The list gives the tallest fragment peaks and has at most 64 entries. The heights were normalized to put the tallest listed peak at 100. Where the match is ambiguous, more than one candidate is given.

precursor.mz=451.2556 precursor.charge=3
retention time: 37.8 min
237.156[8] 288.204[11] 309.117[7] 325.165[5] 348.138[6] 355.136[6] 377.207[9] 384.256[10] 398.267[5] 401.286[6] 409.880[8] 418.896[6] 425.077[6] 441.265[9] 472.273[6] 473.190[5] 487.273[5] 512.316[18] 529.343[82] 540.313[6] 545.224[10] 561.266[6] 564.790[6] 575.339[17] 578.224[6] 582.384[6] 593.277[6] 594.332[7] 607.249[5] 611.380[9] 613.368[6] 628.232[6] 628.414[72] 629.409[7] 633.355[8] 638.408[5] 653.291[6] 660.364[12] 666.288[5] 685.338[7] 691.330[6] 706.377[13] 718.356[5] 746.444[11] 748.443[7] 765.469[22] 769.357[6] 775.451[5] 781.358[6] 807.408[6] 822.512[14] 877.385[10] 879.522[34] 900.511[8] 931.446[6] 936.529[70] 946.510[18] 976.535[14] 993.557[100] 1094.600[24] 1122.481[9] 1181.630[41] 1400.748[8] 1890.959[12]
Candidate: AVSTGGGGHVQLLR
Confidence: 99%
PTMs: none | Chemical formula: C57H98N20O18 | Theoretical neutral mass: 1350.7368 Da | Mass error: +6.0 ppm | Matched intensity: 58% | Protein match: Polyunsaturated fatty acid lipoxygenase ALOX12 (ALOX12, P18054) | Protein positions: 417-430 | Species: Homo sapiens | Observed mass: 1350.745 Da
Marked peaks: y10 (993.557), y4 (529.343), y5 (628.414), y9 (936.529), y12 (1181.630), y8 (879.522), y11 (1094.600), y6 (765.469), y4-NH3 (512.316), y10-NH3 (976.535), y2 (288.204), y3-NH3 (384.256), y5-NH3 (611.380), y6-NH3 (748.443), y3 (401.286)

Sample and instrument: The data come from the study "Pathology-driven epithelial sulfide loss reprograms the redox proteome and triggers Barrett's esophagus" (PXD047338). Taxonomy: Homo sapiens. The sample: material: esophageal biopsy. Digestion of the proteins employed trypsin. Mass spectrometer: timsTOF Pro 2.